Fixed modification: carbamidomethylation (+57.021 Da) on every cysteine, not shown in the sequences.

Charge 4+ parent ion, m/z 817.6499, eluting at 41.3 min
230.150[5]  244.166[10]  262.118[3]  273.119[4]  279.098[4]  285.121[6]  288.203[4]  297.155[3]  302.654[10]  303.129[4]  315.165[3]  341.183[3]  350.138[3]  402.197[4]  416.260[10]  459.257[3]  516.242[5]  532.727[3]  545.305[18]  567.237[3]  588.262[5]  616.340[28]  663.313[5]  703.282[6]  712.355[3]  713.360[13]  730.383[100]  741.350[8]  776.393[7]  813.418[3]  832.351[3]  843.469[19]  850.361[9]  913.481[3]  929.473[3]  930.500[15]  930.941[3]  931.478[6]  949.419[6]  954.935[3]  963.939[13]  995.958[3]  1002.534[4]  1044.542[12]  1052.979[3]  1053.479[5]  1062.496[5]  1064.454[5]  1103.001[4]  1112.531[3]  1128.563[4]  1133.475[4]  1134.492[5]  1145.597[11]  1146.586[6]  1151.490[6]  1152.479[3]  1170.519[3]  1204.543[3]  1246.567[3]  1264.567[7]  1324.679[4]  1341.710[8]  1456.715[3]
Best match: TKNEDDFVDSLFNSAKDPVTNSINAEQLR
Confidence in the match: 0.99
Modifications: none
Molecular formula: C139H219N39O52
Explained intensity: 76%
Backbone bonds with an ion: 18 of 28
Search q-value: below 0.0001
Source protein: Calpain (EmuJ_000719700, A0A068YBR8)
Protein positions: 578-606
Species: Echinococcus multilocularis
Ion assignments:
- y2, 288.20
- y3, 416.26
- y4, 545.31
- y5, 616.34
- y6, 730.38
- y7, 843.47
- y8, 930.50
- y9, 1044.54
- y10, 1145.60
- y12, 1341.71
- b2, 230.15
- b5, 588.26
- b6, 703.28
- b7, 850.36
- b8, 949.42
- b9, 1064.45
- b9^2, 532.73
- b10, 1151.49
- b11, 1264.57
- b17^2, 963.94
- b20^2, 1112.53
- y6-NH3, 713.36
- y8-NH3, 913.48
- y10-NH3, 1128.56
- y12-NH3, 1324.68
- b7-H2O, 832.35
- b10-H2O, 1133.48
- b10-H2O^2, 567.24
- b11-H2O, 1246.57
- b17-H2O^2, 954.94
- b19-NH3^2, 1053.48
- b22-NH3^2, 1204.54
- int FN, 262.12
- int NSA, 273.12
- int TNS-H2O, 285.12
- int TNS, 303.13
- int AKD, 315.17
- int KDP, 341.18
- int SAKD, 402.20

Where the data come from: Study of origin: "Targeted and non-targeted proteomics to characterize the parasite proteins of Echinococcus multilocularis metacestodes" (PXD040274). The sample analysed here came from Echinococcus multilocularis. Sample details: material: metacestode vesicle tissue; method: nanoLC C18, Q Exactive, data-dependent label-free. Digestion was done with trypsin. Fragmented by HCD.